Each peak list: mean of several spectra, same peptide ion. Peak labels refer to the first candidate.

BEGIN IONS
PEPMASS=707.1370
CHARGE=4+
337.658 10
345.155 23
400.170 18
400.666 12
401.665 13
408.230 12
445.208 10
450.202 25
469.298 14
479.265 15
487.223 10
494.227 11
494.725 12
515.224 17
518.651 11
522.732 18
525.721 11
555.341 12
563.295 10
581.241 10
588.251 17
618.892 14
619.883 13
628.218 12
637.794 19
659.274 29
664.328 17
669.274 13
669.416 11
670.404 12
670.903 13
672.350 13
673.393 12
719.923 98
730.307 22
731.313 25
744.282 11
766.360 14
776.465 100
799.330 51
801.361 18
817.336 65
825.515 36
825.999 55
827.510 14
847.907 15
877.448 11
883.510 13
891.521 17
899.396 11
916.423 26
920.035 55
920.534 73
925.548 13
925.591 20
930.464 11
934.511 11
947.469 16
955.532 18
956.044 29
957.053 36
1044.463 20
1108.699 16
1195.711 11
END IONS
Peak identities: y4 (469.298), y7 +VEK (825.515), y10 +AIV (1108.699), y11++ +Q (618.892), y12++ +T (669.416), y13++ +T (719.923), y14++ +L (776.465), y15++ +V (825.999), y16++ +M (891.521), y17++ +G (920.035), y18++ +A (955.532), y19+++ +V (670.404), b3 +C[+57.0215]AL (345.155), b5 +QN[+0.9840] (588.251), b6 +A (659.274), b7 +A (730.307), b8 +S (817.336), b9 +V (916.423), b11 +AG (1044.463), b8-H2O (799.330), b9-NH3 (899.396), y17++ isotope (920.534), y18++ isotope (956.044)
Proposed peptide: C[+57.0215]ALQN[+0.9840]AASVAGMVLTTQAIVVEKPKPK
Reliability: moderate
Other contenders: C[+57.0215]ALQ[+0.9840]NAASVAGMVLTTQAIVVEKPKPK (very weak)

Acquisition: Sample from Zea mays. Fragmentation = CID.